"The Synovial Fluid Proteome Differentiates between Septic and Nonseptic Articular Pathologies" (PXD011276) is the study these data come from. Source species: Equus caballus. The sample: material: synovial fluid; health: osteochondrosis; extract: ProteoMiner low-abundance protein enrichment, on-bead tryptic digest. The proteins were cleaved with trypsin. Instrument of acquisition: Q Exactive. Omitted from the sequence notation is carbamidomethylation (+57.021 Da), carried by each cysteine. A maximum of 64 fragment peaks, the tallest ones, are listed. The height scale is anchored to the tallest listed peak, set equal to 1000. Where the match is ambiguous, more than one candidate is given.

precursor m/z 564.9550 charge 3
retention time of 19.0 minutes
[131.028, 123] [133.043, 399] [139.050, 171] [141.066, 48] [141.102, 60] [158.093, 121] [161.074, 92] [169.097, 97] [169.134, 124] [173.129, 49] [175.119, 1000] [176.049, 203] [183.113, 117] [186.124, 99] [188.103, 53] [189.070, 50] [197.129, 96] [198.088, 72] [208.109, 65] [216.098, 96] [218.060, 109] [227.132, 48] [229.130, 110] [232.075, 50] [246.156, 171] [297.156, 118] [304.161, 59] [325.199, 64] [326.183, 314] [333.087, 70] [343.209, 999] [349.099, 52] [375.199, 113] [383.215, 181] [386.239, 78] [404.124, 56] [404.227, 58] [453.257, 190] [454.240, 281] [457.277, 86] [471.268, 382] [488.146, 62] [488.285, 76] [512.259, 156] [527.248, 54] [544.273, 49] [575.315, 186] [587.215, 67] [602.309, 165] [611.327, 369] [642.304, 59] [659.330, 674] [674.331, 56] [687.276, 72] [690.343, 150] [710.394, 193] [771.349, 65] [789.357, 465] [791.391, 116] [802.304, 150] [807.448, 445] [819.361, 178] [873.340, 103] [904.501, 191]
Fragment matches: y1 +R = 175.119, y2 +A = 246.156, y3 +H = 383.215, y4 +E = 512.259, y5 +V = 611.327, y6 +V = 710.394, y7 +P = 807.448, y7^2 = 404.227, y8 +P = 904.501, b2 +KG = 186.124, b4 +TV = 386.239, b5 +A = 457.277, b7 +CG = 674.331, b8 +D = 789.357, y1-NH3 = 158.093, y2-NH3 = 229.130, b2-NH3 = 169.097, b8-H2O = 771.349, internal-CGD = 333.087, internal-ACGD = 404.124, C(cam) immonium = 133.043
Top candidate: KGTVACGDPPVVEHAR, near certain
Bonds covered: 12 of 15; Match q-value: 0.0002; Measured neutral mass: 1691.843 Da; Stretches of unproven order: K1-G2, T3-V4, C6-G7